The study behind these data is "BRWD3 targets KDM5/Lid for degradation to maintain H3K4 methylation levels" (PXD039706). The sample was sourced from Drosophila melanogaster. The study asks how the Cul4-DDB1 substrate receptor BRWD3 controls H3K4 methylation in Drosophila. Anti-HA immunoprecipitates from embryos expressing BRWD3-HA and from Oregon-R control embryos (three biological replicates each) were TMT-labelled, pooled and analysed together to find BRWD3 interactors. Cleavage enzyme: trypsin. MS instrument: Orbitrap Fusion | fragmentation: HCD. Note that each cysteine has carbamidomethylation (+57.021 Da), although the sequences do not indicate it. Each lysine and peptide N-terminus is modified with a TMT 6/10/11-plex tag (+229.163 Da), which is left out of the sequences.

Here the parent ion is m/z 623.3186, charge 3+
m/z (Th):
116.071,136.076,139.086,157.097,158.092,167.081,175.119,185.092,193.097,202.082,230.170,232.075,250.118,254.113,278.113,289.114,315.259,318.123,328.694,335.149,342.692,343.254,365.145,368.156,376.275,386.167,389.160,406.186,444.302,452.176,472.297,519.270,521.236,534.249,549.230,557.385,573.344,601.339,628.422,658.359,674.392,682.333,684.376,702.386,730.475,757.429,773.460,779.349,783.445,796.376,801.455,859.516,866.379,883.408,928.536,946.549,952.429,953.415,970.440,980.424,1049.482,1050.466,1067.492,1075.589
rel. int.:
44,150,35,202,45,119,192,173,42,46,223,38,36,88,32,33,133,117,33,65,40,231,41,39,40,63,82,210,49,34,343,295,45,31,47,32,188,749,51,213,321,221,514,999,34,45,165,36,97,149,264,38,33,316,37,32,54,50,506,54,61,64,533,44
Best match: IEETVPSSNYLACR, probability 99%
PTMs: only the fixed ones
Chemical formula: C77[13C]4H131N20[15N]O27S
Cleavages seen: 13 of 13
Order not shown by the fragments: none
Peak assignments:
ion	m/z
y1	175.119
y2	335.149
y3	406.186
y4	519.270
y5	682.333
y6	796.376
y7	883.408
y8	970.440
y9	1067.492
y9^2	534.249
b1	343.254
b2	472.297
b3	601.339
b4	702.386
b5	801.455
y1-NH3	158.092
y2-NH3	318.123
y3-NH3	389.160
y6-NH3	779.349
y7-NH3	866.379
y8-H2O	952.429
y8-NH3	953.415
y9-H2O	1049.482
y9-NH3	1050.466
b4-H2O	684.376
b5-H2O	783.445
a1	315.259
a2	444.302
a3	573.344
a4	674.392
a5	773.460
int PS-CO	157.097
int PS-H2O	167.081
int PS	185.092
int SN	202.082
int AC	232.075
int NY-CO	250.118
int NY	278.113
int SSN	289.114
int SNY	365.145
int PSSN	386.167
int SSNY	452.176
int PSSNY	549.230
imm. Y	136.076
tag ion	230.170